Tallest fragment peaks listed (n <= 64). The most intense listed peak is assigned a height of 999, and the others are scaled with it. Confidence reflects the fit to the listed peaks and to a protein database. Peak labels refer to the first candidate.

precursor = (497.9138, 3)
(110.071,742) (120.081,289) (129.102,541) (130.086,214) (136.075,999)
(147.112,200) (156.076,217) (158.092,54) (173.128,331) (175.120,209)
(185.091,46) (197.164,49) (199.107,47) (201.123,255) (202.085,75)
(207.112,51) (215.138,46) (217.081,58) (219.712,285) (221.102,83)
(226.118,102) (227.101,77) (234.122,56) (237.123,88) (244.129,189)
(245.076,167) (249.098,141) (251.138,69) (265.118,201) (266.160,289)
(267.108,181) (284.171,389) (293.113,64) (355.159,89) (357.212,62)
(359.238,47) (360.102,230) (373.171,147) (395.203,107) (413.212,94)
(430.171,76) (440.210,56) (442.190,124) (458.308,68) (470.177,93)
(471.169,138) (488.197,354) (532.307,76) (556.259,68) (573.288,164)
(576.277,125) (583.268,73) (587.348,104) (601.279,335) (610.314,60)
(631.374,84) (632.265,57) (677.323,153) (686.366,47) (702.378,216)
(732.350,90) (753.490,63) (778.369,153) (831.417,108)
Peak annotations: y1 = 147.112 | y2 = 284.171 | y3 = 413.212 | y3^2+ = 207.112 | y4 = 576.277 | y5 = 677.323 | y6 = 778.369 | b2 = 244.129 | b3 = 373.171 | b4 = 488.197 | b5 = 601.279 | y1-H2O = 129.102 | y1-NH3 = 130.086 | y2-H2O = 266.160 | y3-H2O = 395.203 | b2-H2O = 226.118 | b2-NH3 = 227.101 | b3-H2O = 355.159 | b4-NH3 = 471.169 | b5-H2O = 583.268 | a5 = 573.288 | int. LT = 215.138 | int. DE-CO = 217.081 | int. TY-CO = 237.123 | int. DE = 245.076 | int. EH-H2O = 249.098 | int. TY = 265.118 | int. EH = 267.108 | int. YE = 293.113 | int. DED = 360.102 | int. YEH = 430.171 | imm(H) = 110.071 | imm(Y) = 136.075
Possible peptides: {"KDEDILTTYEHK": "high, 99%"}
Modifications: none; Formula: C65H102N16O24; Theoretical neutral mass: 1490.7253 Da; Precursor mass error: -3.8 ppm; Share of listed intensity explained: 67%; Bond coverage: 10 of 11; Source protein: Fumarate hydratase (PF3D7_0927300, Q8I2N6); Location: 200-211; Observed mass: 1490.720 Da; Order taken from the database: K1-D2

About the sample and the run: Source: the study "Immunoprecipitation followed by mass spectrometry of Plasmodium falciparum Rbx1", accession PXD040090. The sample derives from Plasmodium falciparum 3D7. Conditions of this sample: genotype: episomal PfRbx1-myc expression; treatment: Myc-Trap immunoprecipitation; extract: anti-Myc immunoprecipitate eluate. enzyme=trypsin. Instrument = Q Exactive HF; fragmentation = HCD.